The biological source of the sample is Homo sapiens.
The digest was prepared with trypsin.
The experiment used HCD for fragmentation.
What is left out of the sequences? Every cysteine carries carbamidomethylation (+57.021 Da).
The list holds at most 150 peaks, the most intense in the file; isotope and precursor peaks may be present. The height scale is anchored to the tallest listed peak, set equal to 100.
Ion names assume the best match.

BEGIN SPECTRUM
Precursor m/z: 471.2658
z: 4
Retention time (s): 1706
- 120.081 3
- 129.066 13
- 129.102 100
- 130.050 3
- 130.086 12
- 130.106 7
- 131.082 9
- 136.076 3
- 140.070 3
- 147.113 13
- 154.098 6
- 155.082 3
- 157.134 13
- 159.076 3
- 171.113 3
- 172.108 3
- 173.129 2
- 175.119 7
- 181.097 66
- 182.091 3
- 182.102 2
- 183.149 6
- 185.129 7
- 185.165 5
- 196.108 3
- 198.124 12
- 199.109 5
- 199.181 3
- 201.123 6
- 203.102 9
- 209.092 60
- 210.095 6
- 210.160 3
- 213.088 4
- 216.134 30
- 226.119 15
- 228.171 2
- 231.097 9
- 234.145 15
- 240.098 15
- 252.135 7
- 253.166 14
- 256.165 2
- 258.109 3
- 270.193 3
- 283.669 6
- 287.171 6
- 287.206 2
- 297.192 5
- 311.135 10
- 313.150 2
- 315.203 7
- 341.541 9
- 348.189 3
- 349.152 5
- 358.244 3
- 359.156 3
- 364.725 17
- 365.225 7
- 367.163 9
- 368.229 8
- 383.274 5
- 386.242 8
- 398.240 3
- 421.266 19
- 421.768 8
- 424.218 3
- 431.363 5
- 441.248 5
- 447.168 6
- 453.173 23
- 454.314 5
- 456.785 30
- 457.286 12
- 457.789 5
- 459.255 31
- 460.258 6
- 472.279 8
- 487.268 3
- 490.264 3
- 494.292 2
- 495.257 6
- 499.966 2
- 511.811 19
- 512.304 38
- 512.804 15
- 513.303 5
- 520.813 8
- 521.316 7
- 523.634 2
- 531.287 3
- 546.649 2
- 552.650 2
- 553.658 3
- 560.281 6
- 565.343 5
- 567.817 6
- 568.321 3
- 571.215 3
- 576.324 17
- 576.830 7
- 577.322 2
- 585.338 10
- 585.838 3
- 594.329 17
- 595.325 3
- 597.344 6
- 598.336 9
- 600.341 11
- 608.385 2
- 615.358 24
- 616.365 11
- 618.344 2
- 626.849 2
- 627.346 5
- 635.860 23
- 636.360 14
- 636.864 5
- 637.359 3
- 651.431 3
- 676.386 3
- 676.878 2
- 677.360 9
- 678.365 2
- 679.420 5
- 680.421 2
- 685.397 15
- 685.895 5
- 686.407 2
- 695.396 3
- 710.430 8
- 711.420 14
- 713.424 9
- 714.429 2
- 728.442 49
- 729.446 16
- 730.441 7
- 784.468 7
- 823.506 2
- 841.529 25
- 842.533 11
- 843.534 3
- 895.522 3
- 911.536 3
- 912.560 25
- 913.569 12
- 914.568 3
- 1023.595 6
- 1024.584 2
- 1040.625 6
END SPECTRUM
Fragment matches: 147.113: y1+ +K | 234.145: y2+ +S | 459.255: y4+ +PQ | 615.358: y5+ +R | 728.442: y6+ +L | 364.725: y6++ | 841.529: y7+ +L | 421.266: y7++ | 912.560: y8+ +A | 456.785: y8++ | 1040.625: y9+ +Q | 520.813: y9++ | 585.338: y10++ +E | 635.860: y11++ +T | 685.397: y12++ +V | 499.966: y13+++ +K | 552.650: y15+++ +AS | 129.102: y1-H2O+ | 130.086: y1-NH3+ | 216.134: y2-H2O+ | 441.248: y4-H2O+ | 597.344: y5-H2O+ | 598.336: y5-NH3+ | 710.430: y6-H2O+ | 711.420: y6-NH3+ | 1023.595: y9-NH3+ | 511.811: y9-H2O++ | 512.304: y9-NH3++ | 576.324: y10-H2O++ | 626.849: y11-H2O++ | 627.346: y11-NH3++ | 676.386: y12-H2O++ | 676.878: y12-NH3++ | 209.092: b2-H2O+ | 367.163: b4-H2O+ | 495.257: b5-H2O+ | 594.329: b6-H2O+ | 348.189: b7-H2O++ | 199.109: a2+ | 131.082: internal-AS-CO | 157.134: internal-AL-CO | 159.076: internal-AS | 173.129: internal-VT-CO | 185.129: internal-AL | 198.124: internal-PQ-CO | 201.123: internal-VT | 203.102: internal-TE-CO | 213.088: internal-TE-H2O | 226.119: internal-PQ | 228.171: internal-KV | 231.097: internal-TE | 240.098: internal-EQ-H2O | 258.109: internal-EQ | 270.193: internal-LR | 287.171: internal-ASK | 297.192: internal-SKV-H2O | 313.150: internal-PQS | 315.203: internal-SKV | 359.156: internal-TEQ | 383.274: internal-LLR | 386.242: internal-ASKV | 454.314: internal-ALLR | 130.106: y1-H2O+ isotope | 210.095: b2-H2O+ isotope | 365.225: y6++ isotope | 421.768: y7++ isotope | 457.286: y8++ isotope | 457.789: y8++ 2nd isotope | 460.258: y4+ isotope | 512.804: y9-NH3++ isotope | 513.303: y9-NH3++ 2nd isotope | 521.316: y9++ isotope | 576.830: y10-H2O++ isotope | 585.838: y10++ isotope | 616.365: y5+ isotope | 636.360: y11++ isotope | 636.864: y11++ 2nd isotope | 685.895: y12++ isotope | 729.446: y6+ isotope | 842.533: y7+ isotope | 843.534: y7+ 2nd isotope | 913.569: y8+ isotope | 914.568: y8+ 2nd isotope
Best hit: EPASKVTEQALLRPQSK
Estimated probability: 99%